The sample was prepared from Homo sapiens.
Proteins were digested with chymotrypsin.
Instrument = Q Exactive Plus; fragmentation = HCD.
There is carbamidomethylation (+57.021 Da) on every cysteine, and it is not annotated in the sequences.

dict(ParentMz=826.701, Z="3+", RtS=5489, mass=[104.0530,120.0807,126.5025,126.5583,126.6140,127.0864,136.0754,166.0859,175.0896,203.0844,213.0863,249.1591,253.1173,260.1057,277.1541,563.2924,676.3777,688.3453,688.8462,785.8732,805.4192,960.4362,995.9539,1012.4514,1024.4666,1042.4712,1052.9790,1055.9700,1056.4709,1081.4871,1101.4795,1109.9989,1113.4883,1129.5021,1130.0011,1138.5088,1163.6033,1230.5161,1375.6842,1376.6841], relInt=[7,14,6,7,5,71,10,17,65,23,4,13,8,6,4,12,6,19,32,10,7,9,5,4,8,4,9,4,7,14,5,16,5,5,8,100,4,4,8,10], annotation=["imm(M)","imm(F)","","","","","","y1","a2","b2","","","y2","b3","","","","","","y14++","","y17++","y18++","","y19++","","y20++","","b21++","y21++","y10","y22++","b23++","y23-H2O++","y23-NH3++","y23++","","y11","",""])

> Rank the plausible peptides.
- AMGGGGGASFDRAIEMERGNFGGSF: confident, 99%
Probable co-eluting peptide: YLPDGSTIEIGPSRF, charge 2, m/z 826.42; its peaks: 277.1541 is b2; 563.2924 is y5; 676.3777 is y6; 805.4192 is y7; 1163.6033 is y11; 1375.6842 is y13